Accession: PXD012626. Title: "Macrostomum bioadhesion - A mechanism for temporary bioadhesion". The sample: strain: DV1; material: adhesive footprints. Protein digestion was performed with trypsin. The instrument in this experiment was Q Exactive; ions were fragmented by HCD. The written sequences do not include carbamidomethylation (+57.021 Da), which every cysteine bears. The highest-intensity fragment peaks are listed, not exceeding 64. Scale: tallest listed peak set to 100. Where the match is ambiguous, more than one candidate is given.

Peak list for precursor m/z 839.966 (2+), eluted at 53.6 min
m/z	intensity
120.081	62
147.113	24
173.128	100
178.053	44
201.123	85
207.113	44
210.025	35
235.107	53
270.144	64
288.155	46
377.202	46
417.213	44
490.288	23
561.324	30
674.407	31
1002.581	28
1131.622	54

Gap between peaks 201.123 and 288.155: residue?
Taking the difference yields 87.032, in agreement with serine (S), residue mass 87.032.

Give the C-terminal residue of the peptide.
Lysine, symbol K.

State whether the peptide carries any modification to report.
No, there is none to report.

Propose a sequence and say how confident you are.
{"SLSFLEQTVIALTEK": "very strong"}

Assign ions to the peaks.
147.113 (y1) | 377.202 (y3) | 490.288 (y4) | 561.324 (y5) | 674.407 (y6) | 1002.581 (y9) | 1131.622 (y10) | 201.123 (b2) | 288.155 (b3) | 270.144 (b3-H2O) | 417.213 (b4-H2O) | 173.128 (a2) | 207.113 (int SF-CO) | 235.107 (int SF) | 120.081 (imm(F))